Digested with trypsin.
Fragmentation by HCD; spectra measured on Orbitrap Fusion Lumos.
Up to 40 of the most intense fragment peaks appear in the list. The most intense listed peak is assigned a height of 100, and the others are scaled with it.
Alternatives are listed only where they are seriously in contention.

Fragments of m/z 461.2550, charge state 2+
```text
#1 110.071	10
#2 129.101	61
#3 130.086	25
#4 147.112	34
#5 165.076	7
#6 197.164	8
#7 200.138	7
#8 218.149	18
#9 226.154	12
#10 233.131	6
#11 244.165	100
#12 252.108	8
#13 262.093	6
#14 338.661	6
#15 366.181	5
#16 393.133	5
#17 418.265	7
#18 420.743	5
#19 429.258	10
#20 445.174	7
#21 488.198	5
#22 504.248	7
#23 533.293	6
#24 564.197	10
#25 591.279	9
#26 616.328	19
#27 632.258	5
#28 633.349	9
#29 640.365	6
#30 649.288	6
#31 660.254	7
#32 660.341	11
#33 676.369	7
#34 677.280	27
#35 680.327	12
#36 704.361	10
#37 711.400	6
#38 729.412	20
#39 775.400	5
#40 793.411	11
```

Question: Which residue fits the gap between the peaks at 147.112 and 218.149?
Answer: Measured gap 71.037 versus residue mass 71.037: a match to alanine (A).

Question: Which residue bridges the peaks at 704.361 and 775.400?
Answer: The residue matching the gap of 71.039 is alanine (A), residue mass 71.037.

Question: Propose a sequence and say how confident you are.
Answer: KLM(+15.99)DSIAK (confidence 99%)

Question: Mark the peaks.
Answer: 129.101 is y1-H2O, 147.112 is y1, 130.086 is y1-NH3, 729.412 is y7-CH4SO, 616.328 is y6-CH4SO, 218.149 is y2, 680.327 is y6, 793.411 is y7, 429.258 is prec-CH4SO^2+, 704.361 is b6, 591.279 is b5, 200.138 is y2-H2O, 504.248 is b4, 676.369 is a6, 418.265 is y4, 711.400 is b7-CH4SO, 640.365 is b6-CH4SO, 533.293 is y5, 775.400 is b7

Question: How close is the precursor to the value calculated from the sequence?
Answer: theoretical_mz=461.2573; error=-5.0 ppm.

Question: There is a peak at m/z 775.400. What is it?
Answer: m/z 775.400: b7, the first 7 residues (KLMDSIA), charge 1+.

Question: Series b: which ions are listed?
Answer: b4, b5, b6 and b7.

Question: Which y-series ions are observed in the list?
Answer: y1, y2, y4, y5, y6 and y7.